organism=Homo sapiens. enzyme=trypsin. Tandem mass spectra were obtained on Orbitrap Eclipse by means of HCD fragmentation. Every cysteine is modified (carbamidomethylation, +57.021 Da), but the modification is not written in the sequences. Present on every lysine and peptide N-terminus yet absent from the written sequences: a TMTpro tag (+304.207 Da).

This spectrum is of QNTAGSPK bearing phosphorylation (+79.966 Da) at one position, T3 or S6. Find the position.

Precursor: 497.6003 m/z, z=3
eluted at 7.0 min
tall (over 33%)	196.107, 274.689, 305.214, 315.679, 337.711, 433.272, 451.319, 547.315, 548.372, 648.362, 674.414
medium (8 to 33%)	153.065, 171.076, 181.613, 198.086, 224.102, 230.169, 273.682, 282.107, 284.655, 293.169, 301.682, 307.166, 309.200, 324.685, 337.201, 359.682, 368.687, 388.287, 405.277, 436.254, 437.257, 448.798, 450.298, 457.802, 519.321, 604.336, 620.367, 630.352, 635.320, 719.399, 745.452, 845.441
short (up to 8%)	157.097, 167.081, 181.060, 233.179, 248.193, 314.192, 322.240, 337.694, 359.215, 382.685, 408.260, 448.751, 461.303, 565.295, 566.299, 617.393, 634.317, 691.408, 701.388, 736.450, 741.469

b3 at 648.362 and b4 at 719.399 can be matched with the modification on S6, but not with it on T3. QNTAGS[Phospho]PK, modified at S6.

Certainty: 99%
Peak annotations: 451.319 -> y1 | 548.372 -> y2 | 274.689 -> y2^2 | 433.272 -> b1 | 547.315 -> b2 | 648.362 -> b3 | 719.399 -> b4 | 617.393 -> y3-H3PO4 | 309.200 -> y3-H3PO4^2 | 674.414 -> y4-H3PO4 | 337.711 -> y4-H3PO4^2 | 745.452 -> y5-H3PO4 | 630.352 -> b3-H2O | 701.388 -> b4-H2O | 845.441 -> b6-H3PO4 | 405.277 -> a1 | 519.321 -> a2 | 620.367 -> a3 | 691.408 -> a4 | 305.214 -> intact tag